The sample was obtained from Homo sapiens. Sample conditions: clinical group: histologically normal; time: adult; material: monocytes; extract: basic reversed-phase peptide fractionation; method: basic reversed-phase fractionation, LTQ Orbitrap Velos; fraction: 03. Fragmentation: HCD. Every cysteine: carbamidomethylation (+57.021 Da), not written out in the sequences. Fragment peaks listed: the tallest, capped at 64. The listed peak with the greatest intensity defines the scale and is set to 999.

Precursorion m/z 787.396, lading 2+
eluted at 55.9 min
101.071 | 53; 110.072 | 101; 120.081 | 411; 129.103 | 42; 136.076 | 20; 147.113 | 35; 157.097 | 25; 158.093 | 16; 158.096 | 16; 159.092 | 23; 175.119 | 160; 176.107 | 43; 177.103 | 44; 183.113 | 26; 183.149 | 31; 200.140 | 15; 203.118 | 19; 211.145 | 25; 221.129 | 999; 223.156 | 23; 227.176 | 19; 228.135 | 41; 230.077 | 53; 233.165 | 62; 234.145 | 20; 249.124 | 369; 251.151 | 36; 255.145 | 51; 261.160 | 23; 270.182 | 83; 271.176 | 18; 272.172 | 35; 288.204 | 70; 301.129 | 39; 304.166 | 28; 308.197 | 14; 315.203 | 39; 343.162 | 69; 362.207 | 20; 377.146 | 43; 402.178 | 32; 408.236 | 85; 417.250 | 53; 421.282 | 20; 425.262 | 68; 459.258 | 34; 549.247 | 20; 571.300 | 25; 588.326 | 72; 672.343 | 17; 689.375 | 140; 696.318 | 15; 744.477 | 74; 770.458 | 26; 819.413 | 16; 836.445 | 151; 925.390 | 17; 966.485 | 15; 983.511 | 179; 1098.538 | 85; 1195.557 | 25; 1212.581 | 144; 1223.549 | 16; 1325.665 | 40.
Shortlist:
1. TFINDFFTYHIR: 99%
Elemental formula: C76H104N18O19
Share of listed intensity explained: 80%
Precursor neutral mass: 1572.777 Da
Order not shown by the fragments: T1-F2
Annotated peaks: 221.129 [a2], 120.081 [immonium F], 249.124 [b2], 983.511 [y7], 175.119 [y1], 836.445 [y6], 1212.581 [y9], 689.375 [y5], 110.072 [immonium H], 408.236 [y3-NH3], 1098.538 [y8], 588.326 [y4], 288.204 [y2], 343.162 [int. IND], 425.262 [y3], 233.165 [int. FI-CO], 230.077 [int. ND], 377.146 [int. NDF], 228.135 [int. IN], 1325.665 [y10], 301.129 [int. YH], 251.151 [int. HI], 402.178 [int. TYH], 571.300 [y4-NH3], 1195.557 [y9-NH3], 261.160 [int. FI], 223.156 [int. HI-CO], 136.076 [immonium Y], 362.207 [b3], 549.247 [int. FTYH], 271.176 [y2-NH3], 672.343 [y5-NH3], 819.413 [y6-NH3], 158.093 [y1-NH3], 966.485 [y7-NH3], 200.140 [int. IN-CO]